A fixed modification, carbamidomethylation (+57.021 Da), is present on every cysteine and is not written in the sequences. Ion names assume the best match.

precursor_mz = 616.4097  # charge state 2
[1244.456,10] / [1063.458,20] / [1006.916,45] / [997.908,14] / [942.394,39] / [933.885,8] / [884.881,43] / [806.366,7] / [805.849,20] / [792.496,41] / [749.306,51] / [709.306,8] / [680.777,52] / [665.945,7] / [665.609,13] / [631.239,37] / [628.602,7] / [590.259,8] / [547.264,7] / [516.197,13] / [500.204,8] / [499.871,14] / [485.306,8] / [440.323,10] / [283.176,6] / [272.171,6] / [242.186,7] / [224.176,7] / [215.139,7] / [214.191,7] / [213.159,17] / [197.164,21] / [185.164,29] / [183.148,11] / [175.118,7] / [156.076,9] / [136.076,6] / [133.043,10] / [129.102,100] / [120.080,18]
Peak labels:
mz,ion
485.306,y5
792.496,y8 +PPL
242.186,b2 +KI
440.323,b4 +VV
224.176,b2-H2O
214.191,a2
Top candidate: KIVVPPLPGKAL
Estimated confidence: high
Modified residues: none; Elemental formula: C60H106N14O13; Calculated monoisotopic mass: 1230.8064 Da; Error: -1.2 ppm; Protein: Sorting nexin-12 (SNX12, Q9UMY4); Neutral mass: 1230.805 Da; Residues the ladder does not order: K1-I2, P5-L7, P8-L12

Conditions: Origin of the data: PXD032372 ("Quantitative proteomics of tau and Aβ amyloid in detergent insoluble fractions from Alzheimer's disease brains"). The sample under study is from Homo sapiens. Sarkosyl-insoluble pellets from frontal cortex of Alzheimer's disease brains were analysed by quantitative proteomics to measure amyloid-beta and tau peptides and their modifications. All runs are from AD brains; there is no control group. Sample conditions: material: frontal cortex; clinical group: Alzheimer's disease. Digestion protease: Lys-N. Instrument used: Orbitrap Eclipse. Fragmentation used: HCD.